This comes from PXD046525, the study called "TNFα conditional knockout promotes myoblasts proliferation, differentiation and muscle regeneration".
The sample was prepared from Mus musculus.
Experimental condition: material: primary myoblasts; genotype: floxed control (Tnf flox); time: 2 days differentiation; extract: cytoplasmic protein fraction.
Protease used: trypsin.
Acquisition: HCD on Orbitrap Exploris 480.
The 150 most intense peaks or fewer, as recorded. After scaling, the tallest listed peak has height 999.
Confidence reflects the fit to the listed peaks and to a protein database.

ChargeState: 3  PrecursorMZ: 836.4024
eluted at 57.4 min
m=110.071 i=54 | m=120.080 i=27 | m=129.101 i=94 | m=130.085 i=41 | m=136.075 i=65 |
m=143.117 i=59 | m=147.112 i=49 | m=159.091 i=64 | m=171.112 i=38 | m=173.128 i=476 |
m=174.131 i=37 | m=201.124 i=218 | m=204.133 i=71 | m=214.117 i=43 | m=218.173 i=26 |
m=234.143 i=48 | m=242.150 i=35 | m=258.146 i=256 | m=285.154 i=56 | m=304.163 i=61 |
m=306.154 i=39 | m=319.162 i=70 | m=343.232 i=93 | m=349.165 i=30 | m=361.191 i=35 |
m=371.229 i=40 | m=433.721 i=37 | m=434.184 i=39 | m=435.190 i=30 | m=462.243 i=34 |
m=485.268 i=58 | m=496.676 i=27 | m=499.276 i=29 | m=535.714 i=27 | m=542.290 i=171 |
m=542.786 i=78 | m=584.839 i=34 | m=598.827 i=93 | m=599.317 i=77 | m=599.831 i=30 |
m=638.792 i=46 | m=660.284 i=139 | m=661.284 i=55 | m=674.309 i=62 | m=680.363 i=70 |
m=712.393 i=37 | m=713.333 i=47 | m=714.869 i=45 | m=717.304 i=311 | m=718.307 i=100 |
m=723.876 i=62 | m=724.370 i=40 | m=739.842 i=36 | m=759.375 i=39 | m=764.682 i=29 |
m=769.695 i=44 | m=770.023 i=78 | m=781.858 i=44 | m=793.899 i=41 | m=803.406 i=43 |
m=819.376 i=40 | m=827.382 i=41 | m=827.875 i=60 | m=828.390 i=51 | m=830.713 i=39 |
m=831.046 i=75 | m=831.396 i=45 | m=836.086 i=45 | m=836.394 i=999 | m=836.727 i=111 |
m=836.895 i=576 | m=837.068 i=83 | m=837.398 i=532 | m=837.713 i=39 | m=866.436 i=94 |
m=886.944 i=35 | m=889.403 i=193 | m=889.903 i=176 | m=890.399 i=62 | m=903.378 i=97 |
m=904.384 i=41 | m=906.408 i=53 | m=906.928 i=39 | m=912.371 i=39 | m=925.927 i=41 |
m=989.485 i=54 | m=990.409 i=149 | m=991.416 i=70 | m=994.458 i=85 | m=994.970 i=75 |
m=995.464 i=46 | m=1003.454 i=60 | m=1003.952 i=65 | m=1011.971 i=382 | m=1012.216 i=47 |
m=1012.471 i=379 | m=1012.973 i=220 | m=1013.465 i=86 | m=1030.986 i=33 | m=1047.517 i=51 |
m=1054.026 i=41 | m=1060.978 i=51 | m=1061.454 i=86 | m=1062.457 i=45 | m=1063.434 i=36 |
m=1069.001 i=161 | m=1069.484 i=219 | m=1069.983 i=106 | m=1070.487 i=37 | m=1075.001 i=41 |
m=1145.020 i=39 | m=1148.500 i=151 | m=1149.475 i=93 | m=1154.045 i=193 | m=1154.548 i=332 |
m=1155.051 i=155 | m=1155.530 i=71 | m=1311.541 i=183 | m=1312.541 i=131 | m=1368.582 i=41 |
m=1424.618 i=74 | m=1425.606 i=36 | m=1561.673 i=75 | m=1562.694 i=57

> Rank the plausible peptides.
SLGLNPNHIHIYSASWGPEDDGK
Conf.: high, 99%

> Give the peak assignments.
imm. H (110.071), y1-H2O (129.101), y1-NH3 (130.085), imm. Y (136.075), internal-LG-CO (143.117), y1 (147.112), imm. W (159.091), internal-LG (171.112), a2 (173.128), a2 M+1 (174.131), b2 (201.124), y2 (204.133), b3 (258.146), internal-GLN (285.154), y3 (319.162), a4 (343.232), b4 (371.229), y4 (434.184), internal-PNHI (462.243), b5 (485.268), b10 2+ (542.290), b11 2+ (598.827), y6 (660.284), y6 M+1 (661.284), b12 2+ (680.363), internal-PNHIHI (712.393), b13-H2O 2+ (714.869), y7 (717.304), y7 M+1 (718.307), b13 2+ (723.876), y21 3+ (769.695), y21 3+ M+1 (770.023), b15-H2O 2+ (793.899), precursor-NH3 3+ (830.713), precursor-NH3 3+ M+1 (831.046), b16-H2O 2+ (886.944), y8 (903.378), y8 M+1 (904.384), y16 2+ (906.408), y9 (990.409), y9 M+1 (991.416), y18-NH3 2+ (1003.454), y18-NH3 2+ M+1 (1003.952), y18 2+ (1011.971), y18 2+ M+1 (1012.471), y18 2+ M+2 (1012.973), y10 (1061.454), y10 M+1 (1062.457), y19 2+ (1069.001), y21-H2O 2+ (1145.020), y11 (1148.500), y21 2+ (1154.045), y21 2+ M+1 (1154.548), y21 2+ M+2 (1155.051), y12 (1311.541), y12 M+1 (1312.541), y13 (1424.618), y14 (1561.673)